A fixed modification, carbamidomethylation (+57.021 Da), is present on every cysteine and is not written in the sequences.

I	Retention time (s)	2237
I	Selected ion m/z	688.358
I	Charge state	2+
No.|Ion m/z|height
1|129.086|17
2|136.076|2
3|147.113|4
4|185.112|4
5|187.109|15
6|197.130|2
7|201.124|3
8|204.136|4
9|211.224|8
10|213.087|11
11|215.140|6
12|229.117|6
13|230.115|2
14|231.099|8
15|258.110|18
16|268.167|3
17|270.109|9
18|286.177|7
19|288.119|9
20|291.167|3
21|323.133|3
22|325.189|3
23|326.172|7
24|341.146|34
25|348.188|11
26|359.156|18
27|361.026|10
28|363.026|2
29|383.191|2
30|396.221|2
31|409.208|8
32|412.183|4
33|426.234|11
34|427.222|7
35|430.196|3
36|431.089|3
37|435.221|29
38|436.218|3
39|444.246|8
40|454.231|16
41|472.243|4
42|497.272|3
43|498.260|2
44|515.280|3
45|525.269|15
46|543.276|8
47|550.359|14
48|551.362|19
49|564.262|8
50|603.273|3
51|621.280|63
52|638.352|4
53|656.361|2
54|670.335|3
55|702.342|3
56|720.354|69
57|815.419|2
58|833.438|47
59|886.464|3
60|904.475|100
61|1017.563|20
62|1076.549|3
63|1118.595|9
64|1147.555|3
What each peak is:
m/z 147.113: y1 +K
m/z 204.136: y2 +G
m/z 291.167: y3 +S
m/z 348.188: y4 +G
m/z 435.221: y5 +S
m/z 564.262: y6 +E
m/z 621.280: y7 +G
m/z 720.354: y8 +V
m/z 833.438: y9 +I
m/z 904.475: y10 +A
m/z 1017.563: y11 +I
m/z 1118.595: y12 +T
m/z 258.110: b3 +AGE
m/z 359.156: b4 +T
m/z 472.243: b5 +I
m/z 543.276: b6 +A
m/z 656.361: b7 +I
m/z 187.109: y2-17
m/z 603.273: y7-18
m/z 702.342: y8-18
m/z 815.419: y9-18
m/z 886.464: y10-18
m/z 341.146: b4-18
m/z 454.231: b5-18
m/z 525.269: b6-18
m/z 638.352: b7-18
m/z 230.115: a3
m/z 444.246: a5
m/z 515.280: a6
m/z 197.130: TI-18 internal
m/z 213.087: ET-18 internal
m/z 215.140: TI internal
m/z 231.099: ET internal
m/z 268.167: TIA-18 internal
m/z 270.109: GET-18 internal
m/z 286.177: TIA internal
m/z 288.119: GET internal
Interpretation: AGETIAIVGESGSGK 99%
Modifications: none | Elemental formula: C57H98N16O23 | Monoisotopic mass: 1374.6991 Da | Explained intensity: 79% | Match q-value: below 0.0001 | Protein match: Nickel import system ATP-binding protein NikD (BruAb2_0688, Q577T9) | Protein positions: 35-49 | Measured neutral mass: 1374.701 Da

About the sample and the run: Sample source (organism): Brucella abortus. The sample: strain: 104-M; material: cells. The enzyme used for digestion was trypsin. Which instrument? Q Exactive.